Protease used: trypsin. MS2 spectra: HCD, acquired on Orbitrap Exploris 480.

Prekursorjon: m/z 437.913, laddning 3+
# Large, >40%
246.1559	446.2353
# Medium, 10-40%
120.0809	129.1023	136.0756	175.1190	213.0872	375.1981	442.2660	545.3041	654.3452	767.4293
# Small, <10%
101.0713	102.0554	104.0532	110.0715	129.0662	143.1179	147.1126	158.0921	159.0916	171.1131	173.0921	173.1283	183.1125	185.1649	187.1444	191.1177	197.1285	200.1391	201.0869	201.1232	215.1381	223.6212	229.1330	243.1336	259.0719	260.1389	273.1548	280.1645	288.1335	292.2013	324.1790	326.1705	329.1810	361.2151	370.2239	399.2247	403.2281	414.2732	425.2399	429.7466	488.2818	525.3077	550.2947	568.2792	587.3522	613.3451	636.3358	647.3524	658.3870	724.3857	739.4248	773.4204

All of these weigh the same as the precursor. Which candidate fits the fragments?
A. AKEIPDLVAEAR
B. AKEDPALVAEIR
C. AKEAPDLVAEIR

Choice A, AKEIPDLVAEAR. Matched b and y ions by option: 14 for A, 5 for B and 5 for C.

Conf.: confident, 98%
Labelled peaks: 175.12 [y1], 246.16 [y2], 375.20 [y3], 446.24 [y4], 223.62 [y4++], 545.30 [y5], 273.15 [y5++], 658.39 [y6], 773.42 [y7], 200.14 [b2], 329.18 [b3], 442.27 [b4], 654.35 [b6], 767.43 [b7], 158.09 [y1-NH3], 183.11 [b2-NH3], 425.24 [b4-NH3], 636.34 [b6-H2O], 414.27 [a4], 143.12 [int. VA-CO], 171.11 [int. VA], 173.09 [int. AE-CO], 201.09 [int. AE], 213.09 [int. PD], 215.14 [int. EI-CO], 243.13 [int. EI], 326.17 [int. IPD], 399.22 [int. DLVA], 102.06 [E immonium]